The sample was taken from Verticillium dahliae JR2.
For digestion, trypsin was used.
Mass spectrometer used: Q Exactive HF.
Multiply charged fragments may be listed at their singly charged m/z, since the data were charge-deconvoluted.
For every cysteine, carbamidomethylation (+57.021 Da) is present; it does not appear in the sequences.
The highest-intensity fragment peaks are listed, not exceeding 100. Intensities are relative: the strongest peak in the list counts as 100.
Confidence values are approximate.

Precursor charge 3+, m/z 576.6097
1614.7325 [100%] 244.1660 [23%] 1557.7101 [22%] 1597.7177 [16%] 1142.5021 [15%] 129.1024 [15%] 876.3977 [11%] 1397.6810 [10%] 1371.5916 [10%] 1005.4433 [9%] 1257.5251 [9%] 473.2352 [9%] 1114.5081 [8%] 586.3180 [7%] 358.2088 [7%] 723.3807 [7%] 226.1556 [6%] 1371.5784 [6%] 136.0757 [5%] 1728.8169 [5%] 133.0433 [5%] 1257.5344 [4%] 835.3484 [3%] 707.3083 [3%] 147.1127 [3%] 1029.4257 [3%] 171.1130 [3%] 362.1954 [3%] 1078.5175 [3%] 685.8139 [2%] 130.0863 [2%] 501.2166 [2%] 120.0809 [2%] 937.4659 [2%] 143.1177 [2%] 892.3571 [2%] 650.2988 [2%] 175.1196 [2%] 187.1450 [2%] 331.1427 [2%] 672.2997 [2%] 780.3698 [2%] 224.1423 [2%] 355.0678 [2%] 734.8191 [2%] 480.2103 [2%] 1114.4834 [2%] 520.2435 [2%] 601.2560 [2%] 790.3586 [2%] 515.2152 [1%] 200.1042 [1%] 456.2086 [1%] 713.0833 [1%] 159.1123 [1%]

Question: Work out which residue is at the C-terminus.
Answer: K (lysine).

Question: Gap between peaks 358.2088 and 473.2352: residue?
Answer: The interval measures 115.0264 and matches aspartate (D), residue mass 115.0269.

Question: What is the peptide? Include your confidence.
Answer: LGCYRPEEHIDNPK
Estimated confidence: 0.99

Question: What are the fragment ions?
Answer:
1614.73  y13
244.17  y2
1557.71  y12
1597.72  y13-NH3
1142.50  b9
129.10  y1-H2O
876.40  b7
1397.68  y11
1005.44  b8
473.24  y4
1114.51  a9
586.32  y5
358.21  y3
723.38  y6
226.16  y2-H2O
136.08  Y immonium
133.04  C(cam) immonium
147.11  y1
171.11  b2
362.20  y6++
1078.52  y9
685.81  b11++
130.09  y1-NH3
143.12  a2
650.30  b5
331.14  b3
456.21  y4-NH3

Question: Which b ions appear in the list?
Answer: b2, b3, b5, b7, b8, b9 and b11.

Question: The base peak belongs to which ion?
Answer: The identity of the m/z 1614.7325 peak is y13: the last 13 residues (GCYRPEEHIDNPK), charge 1+.